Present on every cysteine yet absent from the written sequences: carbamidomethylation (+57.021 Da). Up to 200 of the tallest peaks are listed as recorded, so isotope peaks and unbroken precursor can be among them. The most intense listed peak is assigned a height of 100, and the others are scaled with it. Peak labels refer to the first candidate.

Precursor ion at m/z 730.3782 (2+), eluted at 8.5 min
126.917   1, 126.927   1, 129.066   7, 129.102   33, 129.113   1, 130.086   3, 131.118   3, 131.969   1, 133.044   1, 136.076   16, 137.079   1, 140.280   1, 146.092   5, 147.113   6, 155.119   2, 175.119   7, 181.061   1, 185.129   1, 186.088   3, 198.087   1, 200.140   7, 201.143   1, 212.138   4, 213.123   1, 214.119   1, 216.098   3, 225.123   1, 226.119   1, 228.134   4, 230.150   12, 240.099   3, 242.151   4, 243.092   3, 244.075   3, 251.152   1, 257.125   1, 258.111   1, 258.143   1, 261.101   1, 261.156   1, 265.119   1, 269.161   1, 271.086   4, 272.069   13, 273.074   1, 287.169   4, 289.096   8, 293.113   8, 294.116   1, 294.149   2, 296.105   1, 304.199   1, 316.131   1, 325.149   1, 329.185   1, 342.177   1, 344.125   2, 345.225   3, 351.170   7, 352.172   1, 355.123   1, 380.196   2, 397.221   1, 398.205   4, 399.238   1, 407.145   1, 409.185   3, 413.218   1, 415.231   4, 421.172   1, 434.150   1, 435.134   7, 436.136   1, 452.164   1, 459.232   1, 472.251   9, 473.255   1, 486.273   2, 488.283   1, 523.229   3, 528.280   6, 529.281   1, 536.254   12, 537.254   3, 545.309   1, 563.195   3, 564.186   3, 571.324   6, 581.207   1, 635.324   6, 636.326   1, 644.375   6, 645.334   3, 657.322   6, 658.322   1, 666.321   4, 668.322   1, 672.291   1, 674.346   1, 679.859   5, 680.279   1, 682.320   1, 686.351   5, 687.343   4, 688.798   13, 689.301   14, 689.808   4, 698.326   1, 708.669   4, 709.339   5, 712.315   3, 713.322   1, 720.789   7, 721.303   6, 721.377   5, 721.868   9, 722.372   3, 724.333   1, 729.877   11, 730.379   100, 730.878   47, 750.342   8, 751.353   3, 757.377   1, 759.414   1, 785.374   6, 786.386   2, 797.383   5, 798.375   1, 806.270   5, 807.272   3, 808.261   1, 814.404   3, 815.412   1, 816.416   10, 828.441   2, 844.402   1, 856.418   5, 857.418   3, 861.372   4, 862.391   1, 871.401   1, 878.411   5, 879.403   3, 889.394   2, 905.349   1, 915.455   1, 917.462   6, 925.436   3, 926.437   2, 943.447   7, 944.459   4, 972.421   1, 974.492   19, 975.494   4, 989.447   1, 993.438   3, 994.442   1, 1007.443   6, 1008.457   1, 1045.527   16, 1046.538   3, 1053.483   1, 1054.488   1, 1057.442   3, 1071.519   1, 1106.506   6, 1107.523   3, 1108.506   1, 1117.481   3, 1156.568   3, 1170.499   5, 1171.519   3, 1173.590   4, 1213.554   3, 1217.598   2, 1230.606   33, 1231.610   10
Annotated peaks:
y1 +R: 175.119
y3 +AV: 345.225
y5 +AE: 545.309
y6 +V: 644.375
y8 +GD: 816.416
y9 +T: 917.462
y9(2+): 459.232
y10 +G: 974.492
y11 +A: 1045.527
y12 +Q: 1173.590
y13 +G: 1230.606
y14(2+) +K: 679.859
b2 +TK: 230.150
b3 +G: 287.169
b4 +Q: 415.231
b5 +A: 486.273
b10: 915.455
y5-NH3: 528.280
y12-NH3: 1156.568
b2-H2O: 212.138
b2-NH3: 213.123
b3-H2O: 269.161
b4-H2O: 397.221
b4-NH3: 398.205
b8-H2O(2+): 342.177
b9-H2O: 798.375
prec-H2O(2+): 721.377
prec-NH3(2+): 721.868
prec(2+): 730.379
int. GTG-H2O: 198.087
int. GTG: 216.098
int. GQA: 257.125
imm(R): 129.113
y5-NH3 13C: 529.281
prec-NH3(2+) 13C: 722.372
prec(2+) 13C: 730.878
y10 13C: 975.494
y11 13C: 1046.538
y13 13C: 1231.610
Proposed peptides:
1. TKGQAGTGDVAEAVR 99%
Formula: C59H102N20O23
Error: -0.6 ppm
Cleavages seen: 11 of 14
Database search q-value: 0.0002
Protein: pyridoxal 5'-phosphate synthase (glutamine hydrolyzing) (SNZERR, A0A2B4S7V8)
Organism: Stylophora pistillata
Precursor neutral mass: 1458.742 Da
Residues the ladder does not order: G8-D9, A11-E12, A13-V14

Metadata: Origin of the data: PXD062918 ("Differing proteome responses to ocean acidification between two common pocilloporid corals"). The sample was taken from Stylophora pistillata. The proteins underwent trypsin digestion. The method of fragmentation was HCD.